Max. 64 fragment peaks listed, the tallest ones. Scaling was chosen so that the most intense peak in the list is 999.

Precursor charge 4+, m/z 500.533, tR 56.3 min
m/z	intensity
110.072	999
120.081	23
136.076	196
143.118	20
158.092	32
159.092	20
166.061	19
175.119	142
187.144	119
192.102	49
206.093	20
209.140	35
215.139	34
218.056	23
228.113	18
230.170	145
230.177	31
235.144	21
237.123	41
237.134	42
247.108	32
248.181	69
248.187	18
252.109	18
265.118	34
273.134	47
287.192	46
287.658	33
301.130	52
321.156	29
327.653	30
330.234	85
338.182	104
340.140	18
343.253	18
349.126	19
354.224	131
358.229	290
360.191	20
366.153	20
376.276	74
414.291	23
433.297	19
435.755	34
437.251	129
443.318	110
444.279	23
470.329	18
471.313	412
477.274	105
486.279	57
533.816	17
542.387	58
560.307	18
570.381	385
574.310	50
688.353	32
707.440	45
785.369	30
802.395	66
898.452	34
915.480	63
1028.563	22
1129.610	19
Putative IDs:
1. (+229.16)-GAIVHYTILNNHVYR, 99%
PTMs: a TMT 6/10/11-plex tag on the N-terminus; Monoisotopic mass: 1998.1002 Da; Bonds covered: 14 of 14; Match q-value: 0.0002; Protein match: Protein O-glucosyltransferase 3 (POGLUT3, Q7Z4H8); Species: Homo sapiens
Fragment annotation:
* 110.072 = imm. H
* 136.076 = imm. Y
* 158.092 = y1-NH3
* 175.119 = y1
* 187.144 = internal-TI-CO
* 209.140 = internal-VH-CO
* 215.139 = internal-TI
* 230.170 = intact tag
* 237.123 = internal-YT-CO
* 237.134 = internal-VH
* 247.108 = internal-YT-H2O
* 252.109 = internal-NH
* 265.118 = internal-YT
* 273.134 = internal-HY-CO
* 287.192 = b1
* 287.658 = y4 2+
* 301.130 = internal-HY
* 321.156 = y2-NH3
* 330.234 = a2
* 338.182 = y2
* 354.224 = b5 2+
* 358.229 = b2
* 366.153 = internal-NNH
* 435.755 = b6 2+
* 437.251 = y3
* 443.318 = a3
* 471.313 = b3
* 477.274 = b7-H2O 2+
* 486.279 = b7 2+
* 533.816 = b8-H2O 2+
* 542.387 = a4
* 570.381 = b4
* 574.310 = y4
* 688.353 = y5
* 707.440 = b5
* 785.369 = y6-NH3
* 802.395 = y6
* 898.452 = y7-NH3
* 915.480 = y7
* 1028.563 = y8
* 1129.610 = y9

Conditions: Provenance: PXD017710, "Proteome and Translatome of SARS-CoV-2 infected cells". The specimen is from Homo sapiens. Digested with trypsin. Which instrument and fragmentation? Q Exactive HF and HCD.